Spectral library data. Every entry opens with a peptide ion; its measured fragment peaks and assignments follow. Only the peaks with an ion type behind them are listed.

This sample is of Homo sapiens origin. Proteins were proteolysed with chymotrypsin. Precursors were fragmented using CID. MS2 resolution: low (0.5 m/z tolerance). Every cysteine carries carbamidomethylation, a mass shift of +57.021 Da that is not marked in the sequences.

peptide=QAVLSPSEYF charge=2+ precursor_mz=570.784
mass=166.01, height=0.26 "y1"
mass=299.22, height=0.13 "b3"
mass=329.10, height=0.47 "y2"
mass=394.30, height=0.11 "b4-H2O"
mass=395.29, height=0.16 "b4-NH3"
mass=412.29, height=0.28 "b4"
mass=499.29, height=0.38 "b5"
mass=561.59, height=0.71 "precursor-H2O++"
mass=642.28, height=0.36 "y5"
mass=643.18, height=0.11 "y5 13C"
mass=683.25, height=0.10 "b7"
mass=729.33, height=0.52 "y6"
mass=812.43, height=0.66 "b8"
mass=813.41, height=0.14 "b8 13C"
mass=975.41, height=1.00 "b9"
mass=976.53, height=0.21 "b9 13C"
Match confidence: confident, 99%

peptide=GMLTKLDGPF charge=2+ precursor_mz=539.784
mass=189.05, height=0.18 "b2"
mass=263.06, height=0.47 "y2"
mass=302.14, height=0.12 "b3"
mass=320.10, height=0.11 "y3"
mass=403.07, height=0.22 "b4"
mass=445.80, height=0.24 "y8++"
mass=530.82, height=1.00 "precursor-H2O++"
mass=644.37, height=0.22 "b6"
mass=676.47, height=0.33 "y6"
mass=759.37, height=0.32 "b7"
mass=777.36, height=0.29 "y7"
mass=778.55, height=0.11 "y7 13C"
mass=873.46, height=0.09 "y8-NH3"
mass=890.53, height=0.39 "y8"
mass=891.52, height=0.09 "y8 13C"
Match confidence: confident, 99%

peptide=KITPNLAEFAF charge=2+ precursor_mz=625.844
mass=237.16, height=0.11 "y2"
mass=343.27, height=0.18 "b3"
mass=513.22, height=0.11 "y4"
mass=543.48, height=1.00 "b10++"
mass=584.28, height=0.40 "y5"
mass=616.70, height=0.34 "precursor-H2O++"
mass=667.49, height=0.20 "b6"
mass=738.49, height=0.36 "b7"
mass=867.52, height=0.38 "b8"
mass=868.68, height=0.11 "b8 13C"
mass=908.43, height=0.42 "y8"
mass=909.40, height=0.11 "y8 13C"
mass=1009.46, height=0.12 "y9"
mass=1014.55, height=0.31 "b9"
mass=1015.57, height=0.11 "b9 13C"
mass=1085.56, height=0.40 "b10"
mass=1086.53, height=0.15 "b10 13C"
Match confidence: confident, 99%